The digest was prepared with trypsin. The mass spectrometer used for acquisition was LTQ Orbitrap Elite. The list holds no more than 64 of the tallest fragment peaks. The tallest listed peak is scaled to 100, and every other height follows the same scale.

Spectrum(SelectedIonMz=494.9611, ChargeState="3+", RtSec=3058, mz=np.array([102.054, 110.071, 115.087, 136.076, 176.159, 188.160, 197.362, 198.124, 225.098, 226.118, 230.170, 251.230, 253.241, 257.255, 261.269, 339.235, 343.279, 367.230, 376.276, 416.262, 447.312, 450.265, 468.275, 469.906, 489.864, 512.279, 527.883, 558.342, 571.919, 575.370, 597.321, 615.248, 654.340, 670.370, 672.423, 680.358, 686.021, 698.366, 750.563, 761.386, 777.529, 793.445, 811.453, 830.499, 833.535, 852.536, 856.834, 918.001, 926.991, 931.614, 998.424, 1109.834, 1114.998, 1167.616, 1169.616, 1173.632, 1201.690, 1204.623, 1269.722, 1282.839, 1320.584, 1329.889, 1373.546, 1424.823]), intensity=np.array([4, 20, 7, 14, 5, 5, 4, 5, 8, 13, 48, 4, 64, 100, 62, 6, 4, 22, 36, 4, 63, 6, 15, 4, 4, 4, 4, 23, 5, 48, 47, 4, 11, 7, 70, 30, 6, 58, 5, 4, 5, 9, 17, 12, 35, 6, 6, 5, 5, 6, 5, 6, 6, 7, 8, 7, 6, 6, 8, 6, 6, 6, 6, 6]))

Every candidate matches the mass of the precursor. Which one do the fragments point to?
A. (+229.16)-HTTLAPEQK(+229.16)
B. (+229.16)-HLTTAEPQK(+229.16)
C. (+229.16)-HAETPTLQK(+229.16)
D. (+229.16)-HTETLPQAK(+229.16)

Pick D, (+229.16)-HTETLPQAK(+229.16).

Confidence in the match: 99%
Marked peaks: imm. E = 102.054; imm. H = 110.071; internal PQ-CO = 198.124; internal PQ = 226.118; tag ion = 230.170; a1 = 339.235; b1 = 367.230; y1 = 376.276; y2 = 447.312; b2-H2O = 450.265; b2 = 468.275; y3-NH3 = 558.342; y3 = 575.370; b3 = 597.321; a4 = 670.370; y4 = 672.423; b4-H2O = 680.358; b4 = 698.366; b5-H2O = 793.445; b5 = 811.453